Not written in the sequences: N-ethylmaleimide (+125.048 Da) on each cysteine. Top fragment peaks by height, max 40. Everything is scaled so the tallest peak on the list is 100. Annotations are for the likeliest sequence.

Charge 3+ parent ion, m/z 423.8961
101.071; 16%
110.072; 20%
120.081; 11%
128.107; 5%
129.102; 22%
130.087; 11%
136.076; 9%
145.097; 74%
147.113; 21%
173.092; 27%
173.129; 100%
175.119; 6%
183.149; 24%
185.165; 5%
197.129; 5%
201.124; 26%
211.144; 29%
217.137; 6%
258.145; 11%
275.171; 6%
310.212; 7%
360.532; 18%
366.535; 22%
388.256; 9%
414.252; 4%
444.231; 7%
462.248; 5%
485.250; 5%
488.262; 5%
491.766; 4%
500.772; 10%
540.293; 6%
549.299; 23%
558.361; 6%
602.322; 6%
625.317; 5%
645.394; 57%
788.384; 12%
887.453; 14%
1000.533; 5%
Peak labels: 145.097 a2, 173.092 b2, 549.299 y9++, 129.102 y1-H2O, 366.535 y9+++, 147.113 y1, 110.072 imm H, 887.453 y7, 788.384 y6, 120.081 imm F, 130.087 y1-NH3, 500.772 y8++, 136.076 imm Y, 444.231 y7++, 310.212 internal-PLV, 625.317 y5, 488.262 y4, 1000.533 y8
Assignment: TAPLVYHFGHK
Certainty: high
Mods: none; Elemental formula: C61H88N16O14; Error: -0.1 ppm; Intensity explained: 46%; Bond coverage: 7 of 10; Protein: Protein CLP1 homolog (cbc, Q7K284); Location: 176-186; Precursor neutral mass: 1268.666 Da; Stretches of unproven order: T1-A2, F8-H10

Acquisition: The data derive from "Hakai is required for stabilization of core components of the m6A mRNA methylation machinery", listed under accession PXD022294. The specimen is from Drosophila melanogaster. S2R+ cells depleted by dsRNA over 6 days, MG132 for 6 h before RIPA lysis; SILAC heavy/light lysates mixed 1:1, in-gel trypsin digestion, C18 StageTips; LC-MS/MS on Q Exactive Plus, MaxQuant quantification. Sample details: strain: S2R+; material: cells; genotype: control knockdown (lacZ dsRNA). The sample was digested using trypsin. Instrument used: Q Exactive Plus. Fragmentation used: HCD.